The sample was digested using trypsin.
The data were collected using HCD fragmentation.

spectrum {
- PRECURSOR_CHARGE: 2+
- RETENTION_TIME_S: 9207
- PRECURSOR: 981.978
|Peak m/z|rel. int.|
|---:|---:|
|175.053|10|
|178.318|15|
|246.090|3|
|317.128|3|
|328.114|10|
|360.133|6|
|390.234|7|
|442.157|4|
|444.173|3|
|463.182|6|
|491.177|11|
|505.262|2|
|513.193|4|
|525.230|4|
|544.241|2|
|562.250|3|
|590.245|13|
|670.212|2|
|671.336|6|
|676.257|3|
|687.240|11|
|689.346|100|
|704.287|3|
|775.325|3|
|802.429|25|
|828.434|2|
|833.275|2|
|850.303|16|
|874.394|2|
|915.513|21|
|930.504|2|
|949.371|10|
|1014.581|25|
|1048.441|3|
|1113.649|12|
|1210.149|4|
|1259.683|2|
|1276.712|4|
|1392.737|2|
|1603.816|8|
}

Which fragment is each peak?
175.053 -> b1+ | 246.090 -> b2+ | 328.114 -> int(PDD) | 360.133 -> b3+ | 390.234 -> y4+ | 442.157 -> int(NPDD) | 444.173 -> int(PSDGS) | 491.177 -> int(PDDY) | 505.262 -> y5+ | 590.245 -> int(PDDYV) | 670.212 -> b6-NH3+ | 671.336 -> y7-H2O+ | 687.240 -> b6+ | 689.346 -> y7+ | 802.429 -> y8+ | 833.275 -> b7-NH3+ | 850.303 -> b7+ | 915.513 -> y9+ | 949.371 -> b8+ | 1014.581 -> y10+ | 1048.441 -> b9+ | 1113.649 -> y11+ | 1259.683 -> y12-NH3+ | 1276.712 -> y12+ | 1603.816 -> y15+

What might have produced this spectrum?
- [+43.0058]-MANPDDYVVLIPSDGSVK (confidence 90%)

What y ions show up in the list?
y4, y5, y7, y8, y9, y10, y11, y12 and y15.

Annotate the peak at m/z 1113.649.
m/z 1113.649 is y11+: the last 11 residues (VVLIPSDGSVK), charge 1+.

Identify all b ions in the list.
b1, b2, b3, b6, b7, b8 and b9.